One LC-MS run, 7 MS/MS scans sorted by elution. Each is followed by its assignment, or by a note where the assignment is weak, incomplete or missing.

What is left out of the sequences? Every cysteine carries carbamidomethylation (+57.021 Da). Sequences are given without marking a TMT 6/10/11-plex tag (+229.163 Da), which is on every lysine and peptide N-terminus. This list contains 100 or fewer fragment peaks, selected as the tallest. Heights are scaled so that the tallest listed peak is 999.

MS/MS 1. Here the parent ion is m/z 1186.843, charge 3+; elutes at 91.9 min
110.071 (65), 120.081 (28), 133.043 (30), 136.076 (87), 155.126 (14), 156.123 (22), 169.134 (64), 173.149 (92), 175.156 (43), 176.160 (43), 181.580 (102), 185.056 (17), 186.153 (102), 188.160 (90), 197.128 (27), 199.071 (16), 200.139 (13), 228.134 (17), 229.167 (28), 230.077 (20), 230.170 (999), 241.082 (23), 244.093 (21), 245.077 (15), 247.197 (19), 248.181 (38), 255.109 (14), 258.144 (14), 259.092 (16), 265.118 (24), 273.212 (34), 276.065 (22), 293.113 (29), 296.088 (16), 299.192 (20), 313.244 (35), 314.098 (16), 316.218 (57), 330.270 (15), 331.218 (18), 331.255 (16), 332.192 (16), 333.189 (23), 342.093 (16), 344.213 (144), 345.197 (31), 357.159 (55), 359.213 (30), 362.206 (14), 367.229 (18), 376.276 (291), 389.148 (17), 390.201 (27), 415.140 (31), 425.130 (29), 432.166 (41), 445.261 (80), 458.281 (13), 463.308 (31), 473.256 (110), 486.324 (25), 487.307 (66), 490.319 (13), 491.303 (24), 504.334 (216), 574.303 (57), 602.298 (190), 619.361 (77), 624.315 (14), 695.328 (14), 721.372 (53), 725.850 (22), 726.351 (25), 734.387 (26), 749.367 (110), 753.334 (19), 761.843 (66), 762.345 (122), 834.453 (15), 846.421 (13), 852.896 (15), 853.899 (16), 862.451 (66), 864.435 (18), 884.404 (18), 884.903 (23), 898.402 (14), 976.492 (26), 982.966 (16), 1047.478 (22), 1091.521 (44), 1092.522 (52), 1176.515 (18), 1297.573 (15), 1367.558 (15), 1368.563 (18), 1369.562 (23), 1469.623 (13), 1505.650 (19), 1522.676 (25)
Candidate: NEEFLNDRCDICPVYEES(+79.97)DEDDQK isolated at M+1 (85%); else NEEFLNDRCDICPVY(+79.97)EESDEDDQK isolated at M+1 (10%)
Too few site-determining ions to place the modification firmly.
Modifications: phosphorylation on S18
Measured neutral mass: 3557.507 Da (M+1 peak)
Annotated peaks for the first candidate:
- 120.08: imm. F
- 133.04: imm. C(cam)
- 136.08: imm. Y
- 230.17: intact tag
- 316.22: a1
- 344.21: b1
- 357.16: int(CPV)
- 376.28: y1
- 389.15: int(CDI)
- 390.20: int(EFL)
- 432.17: int(DRC)
- 445.26: a2
- 473.26: b2
- 486.32: y2-H2O
- 487.31: y2-NH3
- 504.33: y2
- 574.30: a3
- 602.30: b3
- 619.36: y3
- 624.32: b8^2
- 695.33: b9-H2O^2
- 721.37: a4
- 734.39: y4
- 749.37: b4
- 753.33: b10-NH3^2
- 761.84: b10^2
- 762.35: b10^2 M+1
- 834.45: a5
- 862.45: b5
- 898.40: b12^2
- 976.49: b6
- 1047.48: y7-H3PO4
- 1091.52: b7
- 1092.52: b7 M+1
- 1176.52: y8-H3PO4
- 1505.65: b10-NH3
- 1522.68: b10

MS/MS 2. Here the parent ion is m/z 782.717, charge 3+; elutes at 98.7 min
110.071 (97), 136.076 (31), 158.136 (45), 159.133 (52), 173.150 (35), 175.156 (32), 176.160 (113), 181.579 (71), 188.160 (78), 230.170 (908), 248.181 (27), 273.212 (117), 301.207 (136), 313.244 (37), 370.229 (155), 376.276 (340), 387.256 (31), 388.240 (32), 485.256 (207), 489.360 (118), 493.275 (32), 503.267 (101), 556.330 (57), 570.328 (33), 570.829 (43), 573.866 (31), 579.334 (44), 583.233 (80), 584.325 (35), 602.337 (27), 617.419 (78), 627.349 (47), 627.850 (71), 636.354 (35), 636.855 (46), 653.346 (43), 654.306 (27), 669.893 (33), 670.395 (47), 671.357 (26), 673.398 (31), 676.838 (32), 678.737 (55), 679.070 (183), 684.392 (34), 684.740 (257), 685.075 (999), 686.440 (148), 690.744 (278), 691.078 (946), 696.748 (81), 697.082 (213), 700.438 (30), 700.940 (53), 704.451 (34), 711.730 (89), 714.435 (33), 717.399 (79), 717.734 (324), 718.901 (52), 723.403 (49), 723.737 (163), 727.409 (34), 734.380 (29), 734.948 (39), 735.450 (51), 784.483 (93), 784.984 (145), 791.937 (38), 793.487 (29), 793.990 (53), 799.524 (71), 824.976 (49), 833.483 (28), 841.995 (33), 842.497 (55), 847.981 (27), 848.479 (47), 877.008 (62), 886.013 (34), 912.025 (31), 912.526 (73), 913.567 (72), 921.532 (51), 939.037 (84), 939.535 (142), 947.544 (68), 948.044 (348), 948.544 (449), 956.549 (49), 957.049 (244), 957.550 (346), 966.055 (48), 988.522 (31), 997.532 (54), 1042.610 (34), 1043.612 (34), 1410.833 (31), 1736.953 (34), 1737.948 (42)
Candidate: AS(+79.97)DVS(+79.97)KENIS(+79.97)QLK (85%)
Modifications: phosphorylation on S2, phosphorylation on S5 and phosphorylation on S10
Measured neutral mass: 2345.129 Da
Annotated peaks:
- 230.17: intact tag
- 273.21: a1
- 301.21: b1
- 370.23: b2-H3PO4
- 376.28: y1
- 485.26: b3-H3PO4
- 489.36: y2
- 583.23: b3
- 584.33: b4-H3PO4
- 617.42: y3
- 686.44: y4-H3PO4
- 700.44: y8-H3PO4^2
- 799.52: y5-H3PO4
- 913.57: y6-H3PO4
- 1042.61: y7-H3PO4
- 1043.61: y7-H3PO4 M+1

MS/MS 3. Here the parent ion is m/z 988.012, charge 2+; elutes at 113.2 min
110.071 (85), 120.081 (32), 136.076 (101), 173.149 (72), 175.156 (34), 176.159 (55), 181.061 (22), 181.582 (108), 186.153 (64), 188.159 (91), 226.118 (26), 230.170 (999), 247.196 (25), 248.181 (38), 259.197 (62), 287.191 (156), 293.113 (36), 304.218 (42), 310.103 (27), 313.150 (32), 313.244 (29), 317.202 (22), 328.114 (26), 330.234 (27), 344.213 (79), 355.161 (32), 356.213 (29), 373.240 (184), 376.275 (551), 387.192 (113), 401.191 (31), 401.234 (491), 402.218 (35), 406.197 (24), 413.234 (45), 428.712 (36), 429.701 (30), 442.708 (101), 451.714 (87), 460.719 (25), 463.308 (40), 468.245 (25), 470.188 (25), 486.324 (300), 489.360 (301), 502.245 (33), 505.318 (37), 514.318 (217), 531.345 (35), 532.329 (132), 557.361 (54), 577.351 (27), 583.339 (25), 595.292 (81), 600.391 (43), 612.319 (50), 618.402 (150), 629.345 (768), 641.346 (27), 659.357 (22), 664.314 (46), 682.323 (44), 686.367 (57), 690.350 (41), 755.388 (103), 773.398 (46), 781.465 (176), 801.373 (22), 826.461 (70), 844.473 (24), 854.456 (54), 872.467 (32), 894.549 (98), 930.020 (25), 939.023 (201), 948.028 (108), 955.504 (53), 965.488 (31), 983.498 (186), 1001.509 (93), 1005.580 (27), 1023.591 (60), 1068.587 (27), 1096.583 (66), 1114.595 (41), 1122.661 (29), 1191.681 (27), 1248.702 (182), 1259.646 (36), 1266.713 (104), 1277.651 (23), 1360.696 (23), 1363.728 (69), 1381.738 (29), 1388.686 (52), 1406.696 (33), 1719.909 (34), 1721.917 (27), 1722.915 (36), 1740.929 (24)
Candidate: GNLN(+0.98)GS(+79.97)VEIYELK (90%)
Modifications: deamidation on N4 and phosphorylation on S6
Measured neutral mass: 1974.009 Da
Annotated peaks:
- 136.08: imm. Y
- 230.17: intact tag
- 259.20: a1
- 287.19: b1
- 293.11: int(YE)
- 373.24: a2
- 376.28: y1
- 401.23: b2
- 406.20: int(EIY)
- 486.32: a3
- 489.36: y2
- 514.32: b3
- 600.39: y3-H2O
- 612.32: b4-NH3
- 618.40: y3
- 629.35: b4
- 686.37: b5
- 755.39: b6-H3PO4
- 781.47: y4
- 854.46: b7-H3PO4
- 894.55: y5
- 939.02: precursor-H3PO4^2
- 983.50: b8-H3PO4
- 1005.58: y6-H2O
- 1023.59: y6
- 1096.58: b9-H3PO4
- 1122.66: y7
- 1191.68: y8-H3PO4
- 1248.70: y9-H3PO4
- 1259.65: b10-H3PO4
- 1363.73: y10-H3PO4
- 1388.69: b11-H3PO4

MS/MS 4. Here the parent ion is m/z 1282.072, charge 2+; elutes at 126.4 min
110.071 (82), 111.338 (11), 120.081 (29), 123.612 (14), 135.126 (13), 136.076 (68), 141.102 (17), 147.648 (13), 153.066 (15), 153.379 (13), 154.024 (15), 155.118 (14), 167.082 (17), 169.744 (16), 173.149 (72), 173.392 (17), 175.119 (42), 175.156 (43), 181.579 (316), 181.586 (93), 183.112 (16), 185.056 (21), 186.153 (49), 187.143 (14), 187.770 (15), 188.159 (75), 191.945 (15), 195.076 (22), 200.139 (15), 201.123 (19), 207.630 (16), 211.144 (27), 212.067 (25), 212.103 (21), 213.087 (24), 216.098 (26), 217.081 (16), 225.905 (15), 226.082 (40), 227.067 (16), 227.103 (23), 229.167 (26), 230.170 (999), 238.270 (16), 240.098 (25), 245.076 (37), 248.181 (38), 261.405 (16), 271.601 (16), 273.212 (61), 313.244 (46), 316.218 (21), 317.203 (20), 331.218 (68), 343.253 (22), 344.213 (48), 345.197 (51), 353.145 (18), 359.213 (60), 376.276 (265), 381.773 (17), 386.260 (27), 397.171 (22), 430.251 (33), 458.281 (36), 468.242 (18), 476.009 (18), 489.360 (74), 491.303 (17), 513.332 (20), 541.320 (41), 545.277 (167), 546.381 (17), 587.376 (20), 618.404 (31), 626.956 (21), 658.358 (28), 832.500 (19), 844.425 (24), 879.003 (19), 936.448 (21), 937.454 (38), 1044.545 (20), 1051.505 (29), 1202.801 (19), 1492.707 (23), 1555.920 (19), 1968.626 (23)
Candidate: EADIYDNMY(+79.97)SN(+0.98)GFDEIK (55%); else EADIYDN(+0.98)MY(+79.97)SNGFDEIK (15%)
Measured neutral mass: 2562.129 Da
Annotated peaks for the first candidate:
- 120.08: imm. F
- 136.08: imm. Y
- 230.17: intact tag
- 331.22: a1
- 359.21: b1
- 376.28: y1
- 430.25: b2
- 489.36: y2
- 545.28: b3
- 618.40: y3
- 658.36: b4
- 936.45: b6

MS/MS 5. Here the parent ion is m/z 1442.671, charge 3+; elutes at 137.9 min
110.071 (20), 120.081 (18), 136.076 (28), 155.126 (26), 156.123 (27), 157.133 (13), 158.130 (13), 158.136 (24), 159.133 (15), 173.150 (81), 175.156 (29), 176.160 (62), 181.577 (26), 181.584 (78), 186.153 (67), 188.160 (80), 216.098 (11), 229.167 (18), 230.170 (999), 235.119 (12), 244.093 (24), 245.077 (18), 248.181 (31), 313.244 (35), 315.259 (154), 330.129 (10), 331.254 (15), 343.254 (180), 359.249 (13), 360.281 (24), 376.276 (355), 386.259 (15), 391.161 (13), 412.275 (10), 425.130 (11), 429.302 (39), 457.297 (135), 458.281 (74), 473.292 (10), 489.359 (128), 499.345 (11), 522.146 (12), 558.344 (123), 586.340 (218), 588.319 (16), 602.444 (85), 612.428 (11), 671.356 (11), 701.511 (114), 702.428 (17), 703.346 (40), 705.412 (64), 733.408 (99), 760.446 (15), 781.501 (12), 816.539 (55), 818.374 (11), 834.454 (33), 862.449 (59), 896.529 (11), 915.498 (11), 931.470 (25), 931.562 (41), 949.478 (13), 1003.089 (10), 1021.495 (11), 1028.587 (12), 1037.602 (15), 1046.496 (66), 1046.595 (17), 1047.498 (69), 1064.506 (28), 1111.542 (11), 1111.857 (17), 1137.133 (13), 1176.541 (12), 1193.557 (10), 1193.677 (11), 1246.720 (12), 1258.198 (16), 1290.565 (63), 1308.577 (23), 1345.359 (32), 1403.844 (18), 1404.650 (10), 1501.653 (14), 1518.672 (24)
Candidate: not identified
Measured neutral mass: 4324.991 Da

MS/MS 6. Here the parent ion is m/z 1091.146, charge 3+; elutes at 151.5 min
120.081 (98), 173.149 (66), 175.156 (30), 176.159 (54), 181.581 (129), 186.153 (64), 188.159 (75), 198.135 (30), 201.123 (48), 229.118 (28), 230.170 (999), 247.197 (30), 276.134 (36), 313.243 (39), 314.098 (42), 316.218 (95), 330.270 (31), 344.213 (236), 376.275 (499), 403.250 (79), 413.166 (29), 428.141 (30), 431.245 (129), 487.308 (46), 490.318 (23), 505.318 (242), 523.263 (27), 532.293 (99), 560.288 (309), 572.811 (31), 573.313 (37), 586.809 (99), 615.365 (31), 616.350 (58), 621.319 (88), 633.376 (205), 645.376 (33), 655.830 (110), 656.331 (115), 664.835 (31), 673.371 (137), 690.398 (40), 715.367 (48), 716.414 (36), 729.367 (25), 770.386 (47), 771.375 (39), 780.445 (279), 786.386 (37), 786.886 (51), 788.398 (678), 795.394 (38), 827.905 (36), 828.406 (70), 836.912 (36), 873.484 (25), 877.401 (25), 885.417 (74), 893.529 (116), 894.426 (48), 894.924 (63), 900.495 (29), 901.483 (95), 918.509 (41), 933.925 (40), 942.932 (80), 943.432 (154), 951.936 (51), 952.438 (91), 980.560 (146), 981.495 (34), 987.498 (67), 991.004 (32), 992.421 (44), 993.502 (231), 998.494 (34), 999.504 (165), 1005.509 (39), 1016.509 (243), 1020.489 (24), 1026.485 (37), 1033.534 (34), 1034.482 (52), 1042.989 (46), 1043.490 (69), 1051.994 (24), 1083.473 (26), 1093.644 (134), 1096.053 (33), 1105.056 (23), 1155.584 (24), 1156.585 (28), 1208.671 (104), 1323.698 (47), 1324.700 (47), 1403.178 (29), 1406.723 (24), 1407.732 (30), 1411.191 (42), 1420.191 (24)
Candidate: NSELDIDRS(+79.97)S(+79.97)FNT(+79.97)DDLSLFQEK (95%)
Modifications: phosphorylation on S9, phosphorylation on S10 and phosphorylation on T13
Measured neutral mass: 3270.416 Da
Annotated peaks:
- 120.08: imm. F
- 201.12: int(LS)
- 229.12: int(LD)
- 230.17: intact tag
- 276.13: int(FQ)
- 316.22: a1
- 344.21: b1
- 376.28: y1
- 403.25: a2
- 431.25: b2
- 487.31: y2-H2O
- 505.32: y2
- 532.29: a3
- 560.29: b3
- 586.81: b8^2
- 615.37: y3-H2O
- 616.35: y3-NH3
- 621.32: b9-H3PO4^2
- 633.38: y3
- 645.38: a4
- 673.37: b4
- 770.39: b5-H2O
- 771.38: b5-NH3
- 780.45: y4
- 788.40: b5
- 873.48: a6
- 893.53: y5
- 901.48: b6
- 980.56: y6
- 998.49: b7-H2O
- 1016.51: b7
- 1093.64: y7
- 1155.58: b8-NH3
- 1156.59: b8-NH3 M+1
- 1208.67: y8
- 1323.70: y9
- 1324.70: y9 M+1
- 1406.72: y10-H3PO4
- 1407.73: y10-H3PO4 M+1

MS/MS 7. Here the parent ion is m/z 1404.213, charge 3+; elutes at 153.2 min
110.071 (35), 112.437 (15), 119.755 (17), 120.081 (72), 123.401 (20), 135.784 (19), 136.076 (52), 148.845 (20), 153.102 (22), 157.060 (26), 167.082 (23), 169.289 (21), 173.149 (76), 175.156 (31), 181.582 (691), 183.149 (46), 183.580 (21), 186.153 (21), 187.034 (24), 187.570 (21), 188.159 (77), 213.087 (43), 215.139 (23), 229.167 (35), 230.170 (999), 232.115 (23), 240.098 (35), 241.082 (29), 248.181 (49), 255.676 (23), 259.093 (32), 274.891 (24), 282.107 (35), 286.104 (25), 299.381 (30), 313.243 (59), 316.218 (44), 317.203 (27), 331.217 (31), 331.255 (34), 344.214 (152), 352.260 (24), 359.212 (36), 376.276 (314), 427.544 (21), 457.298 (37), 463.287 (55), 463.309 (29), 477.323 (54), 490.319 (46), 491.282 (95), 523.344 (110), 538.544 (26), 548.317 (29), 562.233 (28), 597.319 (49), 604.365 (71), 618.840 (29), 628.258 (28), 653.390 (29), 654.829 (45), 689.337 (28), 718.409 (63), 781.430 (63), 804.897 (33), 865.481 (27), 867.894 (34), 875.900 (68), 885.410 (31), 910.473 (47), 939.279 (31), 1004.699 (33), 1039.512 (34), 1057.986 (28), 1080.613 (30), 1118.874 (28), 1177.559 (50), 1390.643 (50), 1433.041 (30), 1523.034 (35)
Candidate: NFLNFRGDDS(+79.97)EEDGPIDNS(+79.97)NPDS(+79.97)S(+79.97)EEEEFK (85%)
Modifications: phosphorylation on S10, phosphorylation on S19, phosphorylation on S23 and phosphorylation on S24
Measured neutral mass: 4209.617 Da
Annotated peaks:
- 120.08: imm. F
- 230.17: intact tag
- 316.22: a1
- 344.21: b1
- 376.28: y1
- 463.29: a2
- 491.28: b2
- 523.34: y2
- 597.32: b8^2
- 604.37: b3
- 654.83: b9^2
- 689.34: b10-H3PO4^2
- 718.41: b4
- 781.43: y4
- 865.48: b5
- 875.90: b13-H3PO4^2
- 910.47: y5
- 1039.51: y6

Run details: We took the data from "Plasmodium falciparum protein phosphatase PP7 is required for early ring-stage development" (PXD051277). The sample under study is from Plasmodium falciparum 3D7. Sample details: strain: 3D7 DiCre PP7-HA:loxP; material: schizonts (saponin-lysed parasite pellet); medium: RPMI 1640 with Albumax II in human erythrocytes; extract: SMOAC phosphopeptide enrichment, basic reversed-phase fractionation; tmt channels: vehicle (DMSO) vs rapamycin-induced PP7 disruption, 5 each; fraction: fraction 4. Enzyme used for proteolysis: trypsin. Mass spectrometer Orbitrap Eclipse, fragmentation HCD.